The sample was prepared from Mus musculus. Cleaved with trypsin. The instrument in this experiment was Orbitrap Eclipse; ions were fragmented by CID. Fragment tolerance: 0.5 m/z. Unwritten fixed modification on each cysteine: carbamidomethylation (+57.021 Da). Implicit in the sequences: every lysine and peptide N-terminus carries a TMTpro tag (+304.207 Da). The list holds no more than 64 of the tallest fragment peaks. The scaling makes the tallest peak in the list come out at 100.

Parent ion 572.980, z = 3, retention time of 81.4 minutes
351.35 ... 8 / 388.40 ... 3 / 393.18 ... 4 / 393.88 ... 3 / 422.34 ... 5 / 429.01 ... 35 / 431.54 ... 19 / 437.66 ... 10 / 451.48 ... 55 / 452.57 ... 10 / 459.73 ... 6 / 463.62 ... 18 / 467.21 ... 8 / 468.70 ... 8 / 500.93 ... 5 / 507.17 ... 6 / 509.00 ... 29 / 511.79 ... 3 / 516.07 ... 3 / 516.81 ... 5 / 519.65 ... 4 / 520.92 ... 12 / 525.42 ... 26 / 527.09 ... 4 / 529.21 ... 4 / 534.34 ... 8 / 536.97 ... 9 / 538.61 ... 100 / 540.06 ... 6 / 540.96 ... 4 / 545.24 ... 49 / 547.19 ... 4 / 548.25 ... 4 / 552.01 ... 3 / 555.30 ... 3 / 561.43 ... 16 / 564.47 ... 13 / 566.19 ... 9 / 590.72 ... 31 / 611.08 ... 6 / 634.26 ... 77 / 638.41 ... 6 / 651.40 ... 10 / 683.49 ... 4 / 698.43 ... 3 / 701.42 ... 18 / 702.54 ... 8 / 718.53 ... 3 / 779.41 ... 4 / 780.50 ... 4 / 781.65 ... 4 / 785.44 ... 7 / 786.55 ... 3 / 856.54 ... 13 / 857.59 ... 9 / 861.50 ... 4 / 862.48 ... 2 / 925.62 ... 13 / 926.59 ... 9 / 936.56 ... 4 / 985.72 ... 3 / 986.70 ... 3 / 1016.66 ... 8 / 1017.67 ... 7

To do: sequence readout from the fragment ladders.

The precursor sits at m/z 572.980 with charge 3+, so the neutral mass is 1715.918 Da.

Start at 19.018 (water plus a proton) and follow the y series from the C-terminus:
y1 451.48: +432.46 = K(+304.21)
y2 538.61: +87.13 = S
y3 701.42: +162.81 = Y
y4 861.50: +160.08 = C(+57.02)
Last y ion to whole peptide (MH+): 855.43 = an unresolved gap

b-ion ladder, read starting at the N-terminus, from a single proton (1.007):
b ion 638.41: +637.40 = perhaps F + W, or M(+15.99) + W, after taking off the terminal +304.21 (order unknown)
b ion 785.44: +147.03 = F
b ion 856.54: +71.10 = A
b ion 1016.66: +160.12 = C(+57.02)
MH+ minus water minus the last b ion: 682.25 = an unresolved gap

That gives [637.40 Da]FACYSK; these steps do not settle the rest.

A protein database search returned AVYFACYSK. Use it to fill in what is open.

(+304.21)-AVY weighs 637.376, for the gap of 637.40.
Its calculated mass is 1715.920 Da, and the precursor gives 1715.918.

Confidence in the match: 99%
Peak assignments: y3 2+ 351.35, b5 2+ 429.01, y4 2+ 431.54, y1 451.48, y1 iso1 452.57, b6 2+ 509.00, y2 538.61, b7 2+ 590.72, b8 2+ 634.26, b3 638.41, y3-H2O 683.49, y3 701.42, y3 iso1 702.54, b4 785.44, b4 iso1 786.55, b5 856.54, b5 iso1 857.59, y4 861.50, y4 iso1 862.48, b6 1016.66